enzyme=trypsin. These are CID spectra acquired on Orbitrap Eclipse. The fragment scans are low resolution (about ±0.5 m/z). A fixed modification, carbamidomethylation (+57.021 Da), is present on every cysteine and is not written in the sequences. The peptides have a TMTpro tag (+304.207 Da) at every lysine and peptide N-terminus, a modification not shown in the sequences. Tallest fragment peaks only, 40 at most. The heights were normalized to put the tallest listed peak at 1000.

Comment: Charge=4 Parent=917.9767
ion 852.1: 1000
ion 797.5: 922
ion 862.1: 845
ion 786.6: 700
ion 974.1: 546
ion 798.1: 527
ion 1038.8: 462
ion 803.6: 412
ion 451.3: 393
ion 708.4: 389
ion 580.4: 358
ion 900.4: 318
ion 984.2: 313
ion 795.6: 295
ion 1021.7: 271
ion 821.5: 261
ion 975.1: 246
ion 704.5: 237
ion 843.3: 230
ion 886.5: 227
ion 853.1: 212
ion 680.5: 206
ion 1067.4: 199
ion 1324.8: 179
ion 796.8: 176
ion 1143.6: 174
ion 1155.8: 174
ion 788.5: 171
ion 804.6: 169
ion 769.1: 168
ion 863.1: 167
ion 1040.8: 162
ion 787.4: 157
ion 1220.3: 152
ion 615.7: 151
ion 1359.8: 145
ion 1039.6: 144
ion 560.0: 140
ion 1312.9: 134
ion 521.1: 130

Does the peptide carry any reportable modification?
None to report.

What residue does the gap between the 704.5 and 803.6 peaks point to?
Delta = 99.1; match: valine (V) (residue mass 99.1).

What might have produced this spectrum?
  SQAIVNQNAETELMLEGDDDAVSLLQEK (99%)

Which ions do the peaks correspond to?
- y1, 451.3
- y2, 580.4
- b10 2+, 680.5
- b4, 704.5
- y3, 708.4
- y11 2+, 769.1
- b12 2+, 795.6
- y12 2+, 797.5
- b5, 803.6
- b5 M+1, 804.6
- y4, 821.5
- b13 2+, 852.1
- y13 2+, 862.1
- b15 2+, 974.1
- y15 2+, 984.2
- y6, 1021.7
- b16 2+, 1038.8
- y16 2+, 1040.8
- b17 2+, 1067.4
- y18 2+, 1155.8
- y19 2+, 1220.3
- y21 2+, 1312.9
- b22 2+, 1324.8
- b10, 1359.8

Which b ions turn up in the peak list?
b4, b5, b10, b12, b13, b15, b16, b17 and b22.